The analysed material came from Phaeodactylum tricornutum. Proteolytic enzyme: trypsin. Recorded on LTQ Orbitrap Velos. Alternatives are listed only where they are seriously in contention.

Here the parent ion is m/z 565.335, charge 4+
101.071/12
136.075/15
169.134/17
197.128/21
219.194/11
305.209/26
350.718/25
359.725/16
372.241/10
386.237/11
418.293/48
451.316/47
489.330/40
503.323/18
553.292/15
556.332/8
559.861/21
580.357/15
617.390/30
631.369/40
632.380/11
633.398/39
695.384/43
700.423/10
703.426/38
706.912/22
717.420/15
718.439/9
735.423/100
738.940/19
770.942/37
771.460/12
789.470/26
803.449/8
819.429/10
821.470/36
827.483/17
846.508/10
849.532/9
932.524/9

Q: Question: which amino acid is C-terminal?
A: The residue is lysine (K).

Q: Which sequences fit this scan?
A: [+304.2054]-IAQTAGM[+15.9949]FIRPLSTK[+304.2054]
Conf.: 99%

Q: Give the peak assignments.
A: 451.316: y1 | 849.532: y5 | 503.323: y6 2+ | 559.861: y7 2+ | 633.398: y8 2+ | 706.912: y9 2+ | 735.423: y10 2+ | 770.942: y11 2+ | 821.470: y12 2+ | 418.293: b1 | 489.330: b2 | 617.390: b3 | 718.439: b4 | 789.470: b5 | 846.508: b6 | 703.426: y10-CH4SO 2+ | 738.940: y11-CH4SO 2+ | 700.423: b4-H2O | 771.460: b5-H2O | 101.071: imm Q | 305.209: tag ion